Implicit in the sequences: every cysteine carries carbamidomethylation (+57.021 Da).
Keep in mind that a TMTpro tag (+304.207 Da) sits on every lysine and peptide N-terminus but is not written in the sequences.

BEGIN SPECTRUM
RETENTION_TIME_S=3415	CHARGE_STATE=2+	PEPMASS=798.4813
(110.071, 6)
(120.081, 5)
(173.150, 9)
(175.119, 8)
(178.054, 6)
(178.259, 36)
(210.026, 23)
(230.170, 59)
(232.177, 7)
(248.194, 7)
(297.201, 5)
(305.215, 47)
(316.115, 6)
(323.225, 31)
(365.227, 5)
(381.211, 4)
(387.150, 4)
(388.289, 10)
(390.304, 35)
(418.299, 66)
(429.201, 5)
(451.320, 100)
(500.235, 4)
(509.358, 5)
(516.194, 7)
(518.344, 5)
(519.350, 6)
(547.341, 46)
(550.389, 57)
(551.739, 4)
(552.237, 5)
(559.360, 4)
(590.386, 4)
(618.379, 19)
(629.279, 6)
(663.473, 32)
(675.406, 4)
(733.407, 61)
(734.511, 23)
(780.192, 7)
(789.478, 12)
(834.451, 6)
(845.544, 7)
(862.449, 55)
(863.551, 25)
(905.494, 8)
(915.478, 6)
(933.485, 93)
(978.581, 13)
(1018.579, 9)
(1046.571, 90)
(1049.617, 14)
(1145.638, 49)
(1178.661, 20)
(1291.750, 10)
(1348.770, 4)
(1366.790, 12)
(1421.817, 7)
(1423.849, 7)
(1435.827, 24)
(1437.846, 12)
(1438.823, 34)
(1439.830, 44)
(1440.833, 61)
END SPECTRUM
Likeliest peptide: LEADAELVK (prob. 0.75)
Measured neutral mass: 1594.948 Da
Fragment matches:
- 305.215: cleaved tag
- 316.115: internal EAD
- 387.150: internal EADA
- 390.304: a1
- 418.299: b1
- 429.201: internal DAEL
- 451.320: y1
- 519.350: a2
- 547.341: b2
- 550.389: y2
- 590.386: a3
- 618.379: b3
- 663.473: y3
- 733.407: b4
- 789.478: prec-18^2
- 845.544: y5-18
- 863.551: y5
- 905.494: a6
- 915.478: b6-18
- 933.485: b6
- 978.581: y6
- 1018.579: a7
- 1046.571: b7
- 1049.617: y7
- 1145.638: b8
- 1178.661: y8

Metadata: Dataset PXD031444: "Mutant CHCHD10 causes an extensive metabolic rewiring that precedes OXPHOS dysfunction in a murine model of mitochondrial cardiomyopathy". Species sampled: Mus musculus. Experimental condition: material: heart. enzyme=trypsin. Which instrument and fragmentation? Orbitrap Fusion Lumos and HCD.